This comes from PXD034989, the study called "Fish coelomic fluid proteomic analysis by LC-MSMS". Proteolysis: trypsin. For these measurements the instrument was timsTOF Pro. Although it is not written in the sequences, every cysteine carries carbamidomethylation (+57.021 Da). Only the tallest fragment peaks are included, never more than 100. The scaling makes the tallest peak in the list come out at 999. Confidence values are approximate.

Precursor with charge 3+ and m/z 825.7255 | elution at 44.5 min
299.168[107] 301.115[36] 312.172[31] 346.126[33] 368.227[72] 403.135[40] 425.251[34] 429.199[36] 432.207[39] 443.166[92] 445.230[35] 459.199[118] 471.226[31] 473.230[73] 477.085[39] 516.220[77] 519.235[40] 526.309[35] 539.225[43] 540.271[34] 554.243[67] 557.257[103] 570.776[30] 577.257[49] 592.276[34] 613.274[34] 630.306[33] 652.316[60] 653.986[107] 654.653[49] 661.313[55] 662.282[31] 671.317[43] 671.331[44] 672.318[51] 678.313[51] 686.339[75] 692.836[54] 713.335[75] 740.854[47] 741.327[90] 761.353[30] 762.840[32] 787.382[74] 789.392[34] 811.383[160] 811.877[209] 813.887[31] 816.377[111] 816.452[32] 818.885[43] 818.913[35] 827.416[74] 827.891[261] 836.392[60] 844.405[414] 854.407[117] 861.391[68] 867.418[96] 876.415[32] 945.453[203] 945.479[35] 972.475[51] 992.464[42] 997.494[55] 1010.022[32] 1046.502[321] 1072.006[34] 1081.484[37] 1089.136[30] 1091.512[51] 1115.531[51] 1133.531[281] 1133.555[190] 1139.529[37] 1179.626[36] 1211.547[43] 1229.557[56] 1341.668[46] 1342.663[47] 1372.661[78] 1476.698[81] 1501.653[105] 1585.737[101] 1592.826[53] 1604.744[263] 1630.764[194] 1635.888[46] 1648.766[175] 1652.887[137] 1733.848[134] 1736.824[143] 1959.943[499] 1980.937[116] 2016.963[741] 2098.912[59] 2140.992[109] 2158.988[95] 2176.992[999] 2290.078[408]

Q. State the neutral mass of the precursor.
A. Multiplying (m/z − 1.00728) by 3 gives a neutral mass of 2474.155 Da.

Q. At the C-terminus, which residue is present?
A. Arginine, written R.

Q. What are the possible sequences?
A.
1. GQICGPQIGSSSGISTTGTCTIHR: very strong, 99%

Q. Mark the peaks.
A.
ion	m/z
y2	312.172
y4	526.309
y5	686.339
y6	787.382
y7	844.405
y8	945.453
y8(2+)	473.230
y9	1046.502
y10	1133.531
y12(2+)	652.316
y16(2+)	811.383
y19	1959.943
y20	2016.963
y21	2176.992
y22	2290.078
b3	299.168
b4	459.199
b5	516.220
b6	613.274
b7	741.327
b8	854.407
b13	1229.557
y10-H2O	1115.531
y13-H2O	1372.661
y16-NH3	1604.744
y21-H2O	2158.988
b8-H2O	836.392
b13-H2O	1211.547
a7	713.335
internal CGPQ	443.166

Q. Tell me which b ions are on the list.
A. b3, b4, b5, b6, b7, b8 and b13.

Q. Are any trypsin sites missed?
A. None were missed.

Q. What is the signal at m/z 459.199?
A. The annotation at m/z 459.199 is b4, which stands for the first 4 residues (GQIC), charge 1+.

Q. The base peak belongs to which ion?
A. m/z 2176.992 is y21: the last 21 residues (CGPQIGSSSGISTTGTCTIHR), charge 1+.